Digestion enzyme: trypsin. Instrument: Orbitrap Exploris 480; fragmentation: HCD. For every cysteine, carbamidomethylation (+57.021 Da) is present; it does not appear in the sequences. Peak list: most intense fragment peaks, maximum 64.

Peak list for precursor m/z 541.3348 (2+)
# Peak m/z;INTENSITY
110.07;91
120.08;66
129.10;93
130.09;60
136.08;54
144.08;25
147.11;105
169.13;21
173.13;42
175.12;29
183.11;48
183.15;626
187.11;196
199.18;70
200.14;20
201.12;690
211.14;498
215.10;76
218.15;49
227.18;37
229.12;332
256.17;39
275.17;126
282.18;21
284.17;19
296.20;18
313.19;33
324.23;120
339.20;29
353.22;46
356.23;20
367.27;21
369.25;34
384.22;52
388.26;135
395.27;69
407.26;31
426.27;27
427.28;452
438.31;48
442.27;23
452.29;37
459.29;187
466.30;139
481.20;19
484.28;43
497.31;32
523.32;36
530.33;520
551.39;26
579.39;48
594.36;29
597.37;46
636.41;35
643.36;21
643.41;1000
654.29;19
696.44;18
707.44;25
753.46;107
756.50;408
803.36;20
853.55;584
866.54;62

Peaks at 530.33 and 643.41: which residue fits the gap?
The gap amounts to 113.08; the matching residue is leucine or isoleucine (L/I) at residue mass 113.08.

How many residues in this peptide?
Number of residues: 11.

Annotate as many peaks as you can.
147.11 = y1, 218.15 = y2, 275.17 = y3, 388.26 = y4, 459.29 = y5, 530.33 = y6, 643.41 = y7, 756.50 = y8, 853.55 = y9, 427.28 = y9++, 229.12 = b2, 129.10 = y1-H2O, 130.09 = y1-NH3, 200.14 = y2-H2O, 201.12 = a2, 183.15 = int(PL-CO), 199.18 = int(LI-CO), 211.14 = int(PL), 227.18 = int(LI), 256.17 = int(IAA), 313.19 = int(AALG), 324.23 = int(PLI), 369.25 = int(LIAA), 395.27 = int(PLIA), 466.30 = int(PLIAA), 579.39 = int(PLIAAL)

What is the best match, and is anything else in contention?
VEPLIAALGAK (prob. 99%)

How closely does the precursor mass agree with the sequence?
The calculated m/z comes out at 541.3344, for an error of +0.7 ppm.